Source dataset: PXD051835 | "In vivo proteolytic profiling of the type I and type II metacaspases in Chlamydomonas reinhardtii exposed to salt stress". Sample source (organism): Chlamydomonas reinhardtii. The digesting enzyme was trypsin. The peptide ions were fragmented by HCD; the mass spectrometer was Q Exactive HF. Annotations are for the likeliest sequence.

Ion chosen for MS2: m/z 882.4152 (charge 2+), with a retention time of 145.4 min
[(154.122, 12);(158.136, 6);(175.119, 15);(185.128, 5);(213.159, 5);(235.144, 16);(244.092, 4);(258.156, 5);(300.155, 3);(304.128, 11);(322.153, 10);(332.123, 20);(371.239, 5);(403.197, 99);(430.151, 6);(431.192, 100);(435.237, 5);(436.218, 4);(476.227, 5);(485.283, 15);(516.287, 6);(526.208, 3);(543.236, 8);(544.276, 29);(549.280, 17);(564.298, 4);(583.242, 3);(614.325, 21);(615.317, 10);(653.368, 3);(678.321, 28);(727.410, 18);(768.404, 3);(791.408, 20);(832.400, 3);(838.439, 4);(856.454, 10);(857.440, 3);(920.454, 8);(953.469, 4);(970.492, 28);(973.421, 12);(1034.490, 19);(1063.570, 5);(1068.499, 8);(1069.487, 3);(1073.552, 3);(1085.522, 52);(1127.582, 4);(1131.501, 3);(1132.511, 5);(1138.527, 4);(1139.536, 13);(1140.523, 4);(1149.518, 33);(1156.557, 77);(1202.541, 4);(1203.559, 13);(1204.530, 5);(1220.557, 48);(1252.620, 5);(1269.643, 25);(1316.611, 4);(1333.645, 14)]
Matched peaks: 175.119 y1+, 185.128 LA internal, 213.159 VL internal, 244.092 NE internal, 258.156 y2-CH4SO+, 300.155 LAD internal, 304.128 a3+, 322.153 y2+, 332.123 b3+, 371.239 y3-CH4SO+, 403.197 a4+, 431.192 b4+, 435.237 y3+, 485.283 y4-CH4SO+, 544.276 b5+, 549.280 y4+, 614.325 y5-CH4SO+, 615.317 b6+, 678.321 y5+, 727.410 y6-CH4SO+, 791.408 y6+, 856.454 y7-CH4SO+, 920.454 y7+, 970.492 y8-CH4SO+, 973.421 b9+, 1034.490 y8+, 1068.499 b10-H2O+, 1069.487 b10-NH3+, 1085.522 y9-CH4SO+, 1131.501 y9-H2O+, 1149.518 y9+, 1156.557 y10-CH4SO+, 1202.541 y10-H2O+, 1220.557 y10+, 1269.643 y11-CH4SO+, 1316.611 y11-NH3+, 1333.645 y11+
Call: [Gln->pyro-Glu]-QGYVLADNEIENLM[Oxidation]R (99%)
PTMs: cyclisation to pyroglutamate on the N-terminus and oxidation on M14; Chemical formula: C75H118N20O27S; Error: -2.1 ppm; Share of listed intensity explained: 84%; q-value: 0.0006; Protein match: Uncharacterized protein (CHLRE_08g382800v5, A0A2K3DI58); Precursor neutral mass: 1762.816 Da; Order taken from the database: Q1-Y3